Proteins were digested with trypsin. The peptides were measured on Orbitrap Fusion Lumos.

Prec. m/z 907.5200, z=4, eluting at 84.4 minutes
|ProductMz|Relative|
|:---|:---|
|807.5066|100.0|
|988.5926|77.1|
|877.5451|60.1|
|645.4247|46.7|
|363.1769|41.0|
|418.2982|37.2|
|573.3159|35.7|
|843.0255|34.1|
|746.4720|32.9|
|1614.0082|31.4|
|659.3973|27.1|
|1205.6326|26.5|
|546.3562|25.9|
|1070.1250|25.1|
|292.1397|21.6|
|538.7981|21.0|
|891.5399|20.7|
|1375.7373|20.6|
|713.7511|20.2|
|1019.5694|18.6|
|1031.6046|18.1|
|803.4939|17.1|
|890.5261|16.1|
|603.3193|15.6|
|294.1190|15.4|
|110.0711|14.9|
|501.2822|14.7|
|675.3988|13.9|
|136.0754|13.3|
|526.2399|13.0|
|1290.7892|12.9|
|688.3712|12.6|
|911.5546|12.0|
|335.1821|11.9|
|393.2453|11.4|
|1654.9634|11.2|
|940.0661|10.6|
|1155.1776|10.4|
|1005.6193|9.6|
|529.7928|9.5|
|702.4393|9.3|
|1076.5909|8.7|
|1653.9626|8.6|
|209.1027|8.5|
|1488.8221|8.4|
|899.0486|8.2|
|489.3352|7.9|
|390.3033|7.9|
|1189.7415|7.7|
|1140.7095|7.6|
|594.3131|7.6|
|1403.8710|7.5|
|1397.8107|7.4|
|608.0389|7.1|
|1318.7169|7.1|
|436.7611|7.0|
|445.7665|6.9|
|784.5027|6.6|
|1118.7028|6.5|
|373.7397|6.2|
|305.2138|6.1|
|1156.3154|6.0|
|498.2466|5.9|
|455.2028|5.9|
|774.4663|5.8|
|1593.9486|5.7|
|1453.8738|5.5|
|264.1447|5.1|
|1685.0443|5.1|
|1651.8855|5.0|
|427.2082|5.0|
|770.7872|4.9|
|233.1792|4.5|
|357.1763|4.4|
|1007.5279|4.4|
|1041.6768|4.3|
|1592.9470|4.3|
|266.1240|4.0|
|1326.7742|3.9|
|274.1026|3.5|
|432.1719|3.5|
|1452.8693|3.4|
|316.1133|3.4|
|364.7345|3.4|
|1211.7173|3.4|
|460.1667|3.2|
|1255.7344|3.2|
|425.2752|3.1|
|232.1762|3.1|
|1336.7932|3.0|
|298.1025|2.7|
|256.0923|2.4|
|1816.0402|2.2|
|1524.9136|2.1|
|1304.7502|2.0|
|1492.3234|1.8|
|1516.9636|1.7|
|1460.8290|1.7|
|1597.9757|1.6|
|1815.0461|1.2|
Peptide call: (tmtpro)-IQVTGSEGELGIYPGHAPLLTAIK(tmtpro)PGMIR [firm, 99%]
Mods: a TMTpro tag on the N-terminus and a TMTpro tag on K24
Calculated monoisotopic mass: 3626.0515 Da
Explained intensity: 68%
Backbone bonds with an ion: 24 of 28
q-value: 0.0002
Neutral mass: 3626.051 Da
Order not fixed by the main ion series: P25-R29
Peak annotations:
imm. H	110.07
imm. Y	136.08
int HA	209.10
int GSE-18	256.09
int GHA	266.12
int GSE	274.10
int PGH	292.14
int EGE-18	298.10
whole tag	305.21
int EGE	316.11
int GELG	357.18
int PGHA	363.18
a1	390.30
b1	418.30
int PLLT	425.28
int YPGH	455.20
b2	546.36
y5	573.32
y14^3	608.04
b3	645.42
y16^3	659.40
y10^2	702.44
y17^3	713.75
b4	746.47
b5	803.49
y12^2	807.51
y13^2	843.03
b6	890.53
y14^2	911.55
y15^2	940.07
y16^2	988.59
y6	1005.62
b17^2	1007.53
b7	1019.57
y17^2	1070.13
b8	1076.59
y7	1118.70
y19^2	1155.18
y8	1189.74
b9	1205.63
y20^2	1211.72
y9	1290.79
y22^2	1304.75
b10	1318.72
b11	1375.74
y10	1403.87
a12	1460.83
b12	1488.82
y11	1516.96
y12	1614.01
b13	1651.89
y13	1685.04